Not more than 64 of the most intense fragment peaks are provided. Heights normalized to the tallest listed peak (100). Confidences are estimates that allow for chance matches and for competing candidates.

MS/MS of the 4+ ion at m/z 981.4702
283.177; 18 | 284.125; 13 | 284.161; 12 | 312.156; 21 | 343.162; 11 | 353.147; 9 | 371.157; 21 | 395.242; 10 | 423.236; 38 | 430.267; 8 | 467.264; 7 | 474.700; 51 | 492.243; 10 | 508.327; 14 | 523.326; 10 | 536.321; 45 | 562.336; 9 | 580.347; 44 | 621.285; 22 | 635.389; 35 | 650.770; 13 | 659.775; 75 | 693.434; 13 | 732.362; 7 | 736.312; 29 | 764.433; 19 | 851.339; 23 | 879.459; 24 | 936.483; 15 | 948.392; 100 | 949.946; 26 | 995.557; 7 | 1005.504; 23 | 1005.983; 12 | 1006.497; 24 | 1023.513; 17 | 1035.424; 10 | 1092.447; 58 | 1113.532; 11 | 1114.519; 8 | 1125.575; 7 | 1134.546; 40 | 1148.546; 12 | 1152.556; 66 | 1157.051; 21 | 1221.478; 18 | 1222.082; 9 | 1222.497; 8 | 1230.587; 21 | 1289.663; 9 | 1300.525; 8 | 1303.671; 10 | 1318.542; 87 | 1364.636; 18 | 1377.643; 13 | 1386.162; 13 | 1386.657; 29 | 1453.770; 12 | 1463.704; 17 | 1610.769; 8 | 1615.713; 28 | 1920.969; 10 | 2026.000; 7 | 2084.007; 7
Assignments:
y4: 492.243
y5: 621.285
y6: 736.312
y7: 851.339
y8: 948.392
y8++: 474.700
y9: 1035.424
y10: 1092.447
y11: 1221.478
y12: 1318.542
y12++: 659.775
y15: 1615.713
y19++: 1005.983
y21++: 1113.532
y22++: 1157.051
y23++: 1230.587
y26++: 1386.162
b4: 423.236
b5: 536.321
b6: 635.389
b7: 764.433
b8: 879.459
b9: 936.483
b10: 1023.513
b11: 1152.556
b13: 1364.636
b14: 1463.704
b14++: 732.362
b15: 1610.769
y12-H2O: 1300.525
y12-H2O++: 650.770
y22-NH3++: 1148.546
y26-NH3++: 1377.643
b10-H2O: 1005.504
b11-H2O: 1134.546
a4: 395.242
a5: 508.327
GPK internal: 283.177
PEG internal: 284.125
PDV internal: 312.156
GSEP internal: 371.157
PKPSI internal: 523.326
y26++ M+1: 1386.657
Shortlist: {"ATLHIVEDGSEPDVFSNTLGPKPSIPEGSPDDETTDR": "almost certain"}
Modifications: none
Calculated monoisotopic mass: 3921.8392 Da
Explained intensity: 82%
Cleavages seen: 23 of 36
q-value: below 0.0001
Source protein: Macrophage-capping protein (scinla, A0JMJ1)
Position in protein: 200-236

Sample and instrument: The sample material stems from Danio rerio. Proteolysis: trypsin. The fragments were produced by HCD.